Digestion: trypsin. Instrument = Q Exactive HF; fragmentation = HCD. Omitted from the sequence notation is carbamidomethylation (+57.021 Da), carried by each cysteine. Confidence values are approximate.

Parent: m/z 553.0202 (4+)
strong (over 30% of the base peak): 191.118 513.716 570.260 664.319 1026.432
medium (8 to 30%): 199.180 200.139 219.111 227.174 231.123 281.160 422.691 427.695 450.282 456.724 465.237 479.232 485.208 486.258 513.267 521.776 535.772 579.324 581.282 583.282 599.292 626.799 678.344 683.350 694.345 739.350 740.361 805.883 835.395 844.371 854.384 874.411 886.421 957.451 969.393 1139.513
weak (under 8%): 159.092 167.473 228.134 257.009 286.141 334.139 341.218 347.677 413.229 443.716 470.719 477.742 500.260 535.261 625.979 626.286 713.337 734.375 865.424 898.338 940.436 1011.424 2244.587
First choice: AFDKHMNLILGDCDEFRK
Confidence in the match: 99%
Modifications: only the fixed ones
Chemical formula: C96H149N27O29S2
Theoretical neutral mass: 2208.0456 Da
Precursor mass error: +2.8 ppm
Bond coverage: 15 of 17
Precursor neutral mass: 2208.052 Da
Order not fixed by the main ion series: F16-K18
Marked peaks:
450.282,y3
579.324,y4
694.345,y5
347.677,y5^2
854.384,y6
427.695,y6^2
969.393,y7
485.208,y7^2
1026.432,y8
513.716,y8^2
1139.513,y9
570.260,y9^2
626.799,y10^2
683.350,y11^2
740.361,y12^2
805.883,y13^2
874.411,y14^2
583.282,y14^3
625.979,y15^3
664.319,y16^3
713.337,y17^3
535.261,y17^4
219.111,b2
334.139,b3
599.292,b5
844.371,b7
422.691,b7^2
957.451,b8
479.232,b8^2
535.772,b9^2
678.344,b12^2
281.160,y4-H2O^2
865.424,y14-H2O^2
581.282,b5-H2O
940.436,b8-NH3
470.719,b8-NH3^2
191.118,a2
199.180,internal-LI-CO
200.139,internal-NL-CO
227.174,internal-LI
228.134,internal-NL
286.141,internal-LGD
341.218,internal-NLI